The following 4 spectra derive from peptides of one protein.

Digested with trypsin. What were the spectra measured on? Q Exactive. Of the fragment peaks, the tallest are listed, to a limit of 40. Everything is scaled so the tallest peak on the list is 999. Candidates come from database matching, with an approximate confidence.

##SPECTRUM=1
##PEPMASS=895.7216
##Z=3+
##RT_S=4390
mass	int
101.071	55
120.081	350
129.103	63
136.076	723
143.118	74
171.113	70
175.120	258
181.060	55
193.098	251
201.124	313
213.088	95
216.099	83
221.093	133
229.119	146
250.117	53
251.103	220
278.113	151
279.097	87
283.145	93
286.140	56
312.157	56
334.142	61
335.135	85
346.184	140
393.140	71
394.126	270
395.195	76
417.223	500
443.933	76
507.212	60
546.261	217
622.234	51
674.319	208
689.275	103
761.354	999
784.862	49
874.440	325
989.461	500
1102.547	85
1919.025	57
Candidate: GYNYDMFEGIDYDIDISQEAGNR [0.99]
Fragment matches: 761.35 y7, 136.08 Imm-Y, 989.46 y9, 417.22 y4, 120.08 Imm-F, 874.44 y8, 201.12 int(IS), 394.13 int(DYD), 175.12 y1, 193.10 a2, 251.10 int(YD-CO), 546.26 y5, 674.32 y6, 278.11 int(YN), 229.12 int(ID), 346.18 y3, 221.09 b2, 279.10 int(YD), 335.14 b3, 1102.55 y10, 216.10 int(SQ), 143.12 int(GI-CO), 393.14 int(NYD), 171.11 int(GI), 334.14 int(FEG), 507.21 int(IDYD), 286.14 int(GID), 101.07 Imm-Q, 250.12 int(YN-CO)

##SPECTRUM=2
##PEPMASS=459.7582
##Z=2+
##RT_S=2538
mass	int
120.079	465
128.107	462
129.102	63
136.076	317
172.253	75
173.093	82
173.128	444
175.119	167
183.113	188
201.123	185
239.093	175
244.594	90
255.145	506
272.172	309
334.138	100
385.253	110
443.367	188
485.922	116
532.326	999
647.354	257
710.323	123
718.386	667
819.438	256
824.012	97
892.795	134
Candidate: VTADFIPR [0.99]
Fragment matches: 532.33 y4, 718.39 y6, 255.15 y2-NH3, 120.08 Imm-F, 173.13 a2, 272.17 y2, 647.35 y5, 819.44 y7, 183.11 b2-H2O, 201.12 b2, 175.12 y1, 385.25 y3, 334.14 int(ADF), 173.09 int(TA)

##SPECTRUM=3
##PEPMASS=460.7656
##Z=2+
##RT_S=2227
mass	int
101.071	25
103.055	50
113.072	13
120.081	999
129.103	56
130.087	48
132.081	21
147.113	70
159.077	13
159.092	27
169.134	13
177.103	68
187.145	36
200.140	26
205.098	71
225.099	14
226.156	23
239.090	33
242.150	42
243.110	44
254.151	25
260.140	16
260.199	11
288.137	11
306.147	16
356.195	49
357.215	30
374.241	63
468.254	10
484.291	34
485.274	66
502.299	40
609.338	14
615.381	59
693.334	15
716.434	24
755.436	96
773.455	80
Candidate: FGTLQNLK [0.99]
Fragment matches: 120.08 Imm-F, 755.44 y7-H2O, 773.46 y7, 205.10 b2, 147.11 y1, 177.10 a2, 485.27 y4-NH3, 374.24 y3, 615.38 y5, 129.10 y1-H2O, 356.20 int(LQN), 130.09 y1-NH3, 243.11 int(QN), 242.15 int(LQ), 502.30 y4, 484.29 y4-H2O, 357.22 y3-NH3, 101.07 Imm-Q, 716.43 y6, 306.15 b3, 159.08 int(GT), 260.20 y2, 288.14 b3-H2O

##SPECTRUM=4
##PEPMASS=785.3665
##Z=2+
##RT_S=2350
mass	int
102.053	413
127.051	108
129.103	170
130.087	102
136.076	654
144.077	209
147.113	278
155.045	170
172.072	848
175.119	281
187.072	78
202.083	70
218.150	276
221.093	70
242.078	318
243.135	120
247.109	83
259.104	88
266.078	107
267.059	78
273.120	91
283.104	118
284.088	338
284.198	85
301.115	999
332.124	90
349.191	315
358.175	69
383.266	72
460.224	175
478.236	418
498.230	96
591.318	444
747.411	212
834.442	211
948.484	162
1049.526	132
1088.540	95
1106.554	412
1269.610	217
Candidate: NGEYGTNSGVIEMAK [0.99]
Fragment matches: 301.12 b3, 172.07 b2, 136.08 Imm-Y, 591.32 y5, 478.24 y4, 1106.55 y11, 284.09 b3-NH3, 349.19 y3, 147.11 y1, 218.15 y2, 1269.61 y12, 747.41 y7, 834.44 y8, 144.08 a2, 460.22 y4-H2O, 129.10 y1-H2O, 155.05 b2-NH3, 948.48 y9, 1049.53 y10, 243.14 int(IE), 283.10 b3-H2O, 130.09 y1-NH3, 1088.54 y11-H2O, 273.12 a3, 259.10 int(NSG), 187.07 int(GE), 202.08 int(NS), 221.09 int(YG), 358.18 int(NSGV)

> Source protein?
2',3'-cyclic-nucleotide 2'-phosphodiesterase/3'-nucleotidase (HMPREF9195_00555, A0AA87TFS9, Treponema medium).

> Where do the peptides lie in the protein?
NGEYGTNSGVIEMAK (260-274), VTADFIPR (372-379), GYNYDMFEGIDYDIDISQEAGNR (489-511), FGTLQNLK (537-544).

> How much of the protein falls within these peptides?
8%, that is 54 of 636 residues.